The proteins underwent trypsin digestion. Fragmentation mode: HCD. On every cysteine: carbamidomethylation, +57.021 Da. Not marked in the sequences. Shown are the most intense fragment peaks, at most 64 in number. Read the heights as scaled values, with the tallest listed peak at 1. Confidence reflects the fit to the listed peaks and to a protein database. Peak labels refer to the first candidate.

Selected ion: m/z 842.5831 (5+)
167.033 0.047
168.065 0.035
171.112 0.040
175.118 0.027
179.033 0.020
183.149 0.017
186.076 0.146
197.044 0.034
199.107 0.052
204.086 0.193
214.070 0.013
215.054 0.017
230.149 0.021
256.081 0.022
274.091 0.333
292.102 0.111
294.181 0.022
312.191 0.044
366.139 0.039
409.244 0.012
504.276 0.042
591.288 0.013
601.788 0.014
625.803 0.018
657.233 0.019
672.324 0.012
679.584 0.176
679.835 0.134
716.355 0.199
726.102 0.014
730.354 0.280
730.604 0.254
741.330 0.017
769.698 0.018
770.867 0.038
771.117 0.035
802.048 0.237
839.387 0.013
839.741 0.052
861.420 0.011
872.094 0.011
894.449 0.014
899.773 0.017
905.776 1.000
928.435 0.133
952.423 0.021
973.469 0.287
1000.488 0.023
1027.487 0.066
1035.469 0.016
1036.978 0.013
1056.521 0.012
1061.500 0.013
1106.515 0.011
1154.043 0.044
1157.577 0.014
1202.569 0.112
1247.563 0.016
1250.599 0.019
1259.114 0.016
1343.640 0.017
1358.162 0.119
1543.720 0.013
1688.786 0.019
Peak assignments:
175.118	y1
625.803	y10(2+)
741.330	b7
839.387	y14-NH3(2+)
928.435	y7
952.423	b9
1036.978	y18(2+)
1250.599	y10
Possible identities:
1. SNPHAAYPNPGPSTSQPQSSMGYSATSQQPPQYSHQTHR (0.60)
Neutral mass: 4207.879 Da